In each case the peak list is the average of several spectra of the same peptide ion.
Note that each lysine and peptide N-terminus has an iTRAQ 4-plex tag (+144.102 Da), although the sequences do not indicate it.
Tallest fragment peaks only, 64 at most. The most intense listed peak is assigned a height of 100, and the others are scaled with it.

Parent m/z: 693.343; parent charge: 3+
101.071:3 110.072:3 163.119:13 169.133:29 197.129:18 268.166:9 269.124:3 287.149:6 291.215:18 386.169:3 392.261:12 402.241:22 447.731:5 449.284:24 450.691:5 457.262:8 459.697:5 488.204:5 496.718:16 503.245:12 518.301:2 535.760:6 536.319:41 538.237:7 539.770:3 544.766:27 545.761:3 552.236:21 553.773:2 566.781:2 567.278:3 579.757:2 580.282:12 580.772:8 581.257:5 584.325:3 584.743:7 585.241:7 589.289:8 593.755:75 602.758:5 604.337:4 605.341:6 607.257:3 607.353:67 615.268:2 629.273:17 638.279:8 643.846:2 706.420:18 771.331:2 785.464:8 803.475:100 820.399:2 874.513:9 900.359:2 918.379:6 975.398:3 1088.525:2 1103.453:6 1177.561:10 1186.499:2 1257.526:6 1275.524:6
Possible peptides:
1) RSS[Phospho]FSEGQTAPVASGTK - 55%
2) RS[Phospho]SFSEGQTAPVASGTK - 35%
3) RSSFS[Phospho]EGQTAPVASGTK - 5%
The doubt is over which residue is modified.
Protein match: Run domain Beclin-1-interacting and cysteine-rich domain-containing protein (Rubcn, Q80U62) | Protein positions: 388-404 | Organism: Mus musculus
Labelled peaks for the first candidate: 803.475 = y7, 593.755 = b9-H2O²⁺, 607.353 = y5, 536.319 = y4, 169.133 = PV-CO internal, 449.284 = y3, 402.241 = y7²⁺, 552.236 = b8²⁺, 706.420 = y6, 291.215 = y1, 197.129 = PV internal, 629.273 = b10-H2O²⁺, 392.261 = y2, 503.245 = b8-H3PO4²⁺, 1177.561 = b10-H3PO4, 268.166 = APV internal, 874.513 = y8, 589.289 = b10-H3PO4²⁺, 457.262 = b3-H3PO4, 638.279 = b10²⁺, 785.464 = y7-H2O, 918.379 = b6, 1103.453 = b8, 1257.526 = b10-H2O, 450.691 = b6-H2O²⁺, 488.204 = b7²⁺, 602.758 = b9²⁺, 459.697 = b6²⁺, 604.337 = b4-H3PO4, 386.169 = b5-H2O²⁺, 269.124 = b3-H2O²⁺, 975.398 = b7, 101.071 = imm(Q), 820.399 = b6-H3PO4, 1186.499 = b9-H2O, 771.331 = b5-H2O, 553.773 = b9-H3PO4²⁺, 518.301 = y4-H2O, 900.359 = b6-H2O

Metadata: organism=Mus musculus. The technique used to fragment the peptides was HCD.